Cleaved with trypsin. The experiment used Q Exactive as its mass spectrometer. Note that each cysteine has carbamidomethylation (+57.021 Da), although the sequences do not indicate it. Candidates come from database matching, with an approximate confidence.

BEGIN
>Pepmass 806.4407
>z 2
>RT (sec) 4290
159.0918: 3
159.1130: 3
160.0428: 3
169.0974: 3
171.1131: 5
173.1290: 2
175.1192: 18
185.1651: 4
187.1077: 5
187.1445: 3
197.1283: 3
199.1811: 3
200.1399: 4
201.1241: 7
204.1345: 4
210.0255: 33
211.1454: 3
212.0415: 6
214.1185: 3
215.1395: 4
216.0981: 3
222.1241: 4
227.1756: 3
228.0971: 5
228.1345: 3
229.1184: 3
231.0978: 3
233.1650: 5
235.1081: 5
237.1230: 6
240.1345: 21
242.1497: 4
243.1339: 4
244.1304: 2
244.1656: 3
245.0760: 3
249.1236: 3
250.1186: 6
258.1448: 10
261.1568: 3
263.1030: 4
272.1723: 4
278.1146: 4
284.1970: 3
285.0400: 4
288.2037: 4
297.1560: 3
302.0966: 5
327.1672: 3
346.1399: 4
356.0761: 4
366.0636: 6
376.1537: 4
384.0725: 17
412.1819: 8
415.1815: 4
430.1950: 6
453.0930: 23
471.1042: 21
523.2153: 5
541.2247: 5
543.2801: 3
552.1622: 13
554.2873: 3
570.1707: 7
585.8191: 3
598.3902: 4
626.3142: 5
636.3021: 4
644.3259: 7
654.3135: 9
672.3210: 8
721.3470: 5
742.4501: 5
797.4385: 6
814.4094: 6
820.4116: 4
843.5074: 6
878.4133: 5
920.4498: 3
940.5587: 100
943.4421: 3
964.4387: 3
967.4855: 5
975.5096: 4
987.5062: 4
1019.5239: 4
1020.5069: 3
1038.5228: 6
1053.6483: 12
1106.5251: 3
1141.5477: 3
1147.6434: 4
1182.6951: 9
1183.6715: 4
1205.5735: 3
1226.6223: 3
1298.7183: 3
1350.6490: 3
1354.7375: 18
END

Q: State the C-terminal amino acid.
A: Arginine, written R.

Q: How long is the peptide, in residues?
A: 15 residues long.

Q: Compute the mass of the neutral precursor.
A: Neutral mass = 2 × (m/z − 1.00728) = 1610.867 Da.

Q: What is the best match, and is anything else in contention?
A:
1. EKGDELPTGANIVIR (0.99)

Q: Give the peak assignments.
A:
y1 175.1192
b2-H2O 240.1345
b2 258.1448
y2 288.2037
b3-H2O 297.1560
internal GDE 302.0966
internal PTGA 327.1672
b4-H2O 412.1819
internal GDEL 415.1815
b4 430.1950
b5-H2O 541.2247
a6 644.3259
b6-H2O 654.3135
b6 672.3210
p-H2O^2 797.4385
y8 843.5074
y9 940.5587
y10 1053.6483
y11 1182.6951
y13 1354.7375